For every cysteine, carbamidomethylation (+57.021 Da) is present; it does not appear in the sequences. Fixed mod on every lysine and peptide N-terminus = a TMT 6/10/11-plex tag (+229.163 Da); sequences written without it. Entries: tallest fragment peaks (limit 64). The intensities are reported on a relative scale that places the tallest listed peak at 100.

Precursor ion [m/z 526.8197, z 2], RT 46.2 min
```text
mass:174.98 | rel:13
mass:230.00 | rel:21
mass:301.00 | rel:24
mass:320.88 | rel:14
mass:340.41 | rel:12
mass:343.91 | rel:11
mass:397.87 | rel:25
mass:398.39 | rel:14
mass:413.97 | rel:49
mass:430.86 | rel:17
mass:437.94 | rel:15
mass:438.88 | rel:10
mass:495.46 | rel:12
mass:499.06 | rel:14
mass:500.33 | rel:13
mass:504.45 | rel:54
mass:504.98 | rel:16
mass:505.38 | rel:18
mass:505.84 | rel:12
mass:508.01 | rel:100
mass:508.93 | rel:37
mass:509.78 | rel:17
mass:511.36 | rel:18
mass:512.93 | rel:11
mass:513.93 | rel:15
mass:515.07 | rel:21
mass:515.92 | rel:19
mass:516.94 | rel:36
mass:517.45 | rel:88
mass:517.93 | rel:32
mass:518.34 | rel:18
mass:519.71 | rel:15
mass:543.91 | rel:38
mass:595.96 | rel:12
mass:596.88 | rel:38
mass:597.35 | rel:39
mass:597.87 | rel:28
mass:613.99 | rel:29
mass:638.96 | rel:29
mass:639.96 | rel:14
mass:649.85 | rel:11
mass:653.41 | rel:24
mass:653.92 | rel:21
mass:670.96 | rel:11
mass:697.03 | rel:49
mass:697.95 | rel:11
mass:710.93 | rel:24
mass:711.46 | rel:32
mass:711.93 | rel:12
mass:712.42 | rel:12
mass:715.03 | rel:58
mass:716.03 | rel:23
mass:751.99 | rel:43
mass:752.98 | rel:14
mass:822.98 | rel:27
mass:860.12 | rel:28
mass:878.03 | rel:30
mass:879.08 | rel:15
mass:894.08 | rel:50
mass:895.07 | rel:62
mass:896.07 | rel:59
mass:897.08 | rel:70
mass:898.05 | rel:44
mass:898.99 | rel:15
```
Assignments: 638.96: y5+, 751.99: y6+ +I, 301.00: b1+ +A, 413.97: b2+ +I, 613.99: b4+ +LS, 715.03: b5+ +T, 878.03: b6+ +Y, 320.88: y2-NH3+, 595.96: b4-H2O+, 860.12: b6-H2O+, 499.06: a3+, 517.45: prec-H2O++, 639.96: y5+ iso1, 716.03: b5+ iso1, 752.98: y6+ iso1, 879.08: b6+ iso1
Top candidate: AILSTYR
Certainty: 0.85
Mods: only the fixed ones
Molecular formula: C45[13C]4H82N11[15N]O13
Mass error: +1.9 ppm
Cleavages seen: 5 of 6
Source protein: Lysyl oxidase homolog 2 (LOXL2, Q9Y4K0)
Protein positions: 190-196

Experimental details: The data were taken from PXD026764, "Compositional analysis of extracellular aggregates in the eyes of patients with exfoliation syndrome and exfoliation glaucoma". Organism(s): Homo sapiens. Lens capsule and aqueous humor from cataract surgery patients with exfoliation syndrome or exfoliation glaucoma were compared with cataract controls using TMT proteomics. The aim was to define the composition of exfoliation material and find biomarkers. Conditions of this sample: material: lens capsule; fraction: 29% acetonitrile elution step. Protein cleavage by trypsin. MS2 spectra: CID, acquired on Orbitrap Fusion. Fragment tolerance: 0.5 m/z.